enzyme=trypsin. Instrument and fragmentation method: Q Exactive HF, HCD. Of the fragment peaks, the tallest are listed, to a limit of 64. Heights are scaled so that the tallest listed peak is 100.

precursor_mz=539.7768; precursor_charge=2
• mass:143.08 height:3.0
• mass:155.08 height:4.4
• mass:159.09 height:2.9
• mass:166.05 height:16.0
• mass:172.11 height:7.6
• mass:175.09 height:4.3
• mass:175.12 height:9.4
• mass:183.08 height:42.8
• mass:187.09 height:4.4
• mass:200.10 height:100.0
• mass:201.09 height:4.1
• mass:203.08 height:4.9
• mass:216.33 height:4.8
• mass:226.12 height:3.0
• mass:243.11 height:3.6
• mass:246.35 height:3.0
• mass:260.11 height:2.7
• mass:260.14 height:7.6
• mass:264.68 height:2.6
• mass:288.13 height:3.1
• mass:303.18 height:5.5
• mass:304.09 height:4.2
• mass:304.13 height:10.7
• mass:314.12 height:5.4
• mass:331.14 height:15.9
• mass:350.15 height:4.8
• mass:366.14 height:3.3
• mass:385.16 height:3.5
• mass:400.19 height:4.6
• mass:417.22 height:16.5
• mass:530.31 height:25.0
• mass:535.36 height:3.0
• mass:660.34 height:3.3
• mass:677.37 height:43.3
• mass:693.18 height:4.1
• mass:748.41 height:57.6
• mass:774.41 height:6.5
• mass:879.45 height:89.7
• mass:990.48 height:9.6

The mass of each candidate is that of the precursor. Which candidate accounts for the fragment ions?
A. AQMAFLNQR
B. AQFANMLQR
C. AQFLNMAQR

Final answer: A, AQMAFLNQR.

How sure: 0.99
Fragment matches:
m/z 175.12: y1
m/z 303.18: y2
m/z 417.22: y3
m/z 530.31: y4
m/z 677.37: y5
m/z 748.41: y6
m/z 879.45: y7
m/z 200.10: b2
m/z 331.14: b3
m/z 400.19: y3-NH3
m/z 660.34: y5-NH3
m/z 990.48: y8-NH3
m/z 183.08: b2-NH3
m/z 314.12: b3-NH3
m/z 385.16: b4-NH3
m/z 172.11: a2
m/z 175.09: int. MA-CO
m/z 203.08: int. MA
m/z 260.11: int. QM
m/z 350.15: int. MAF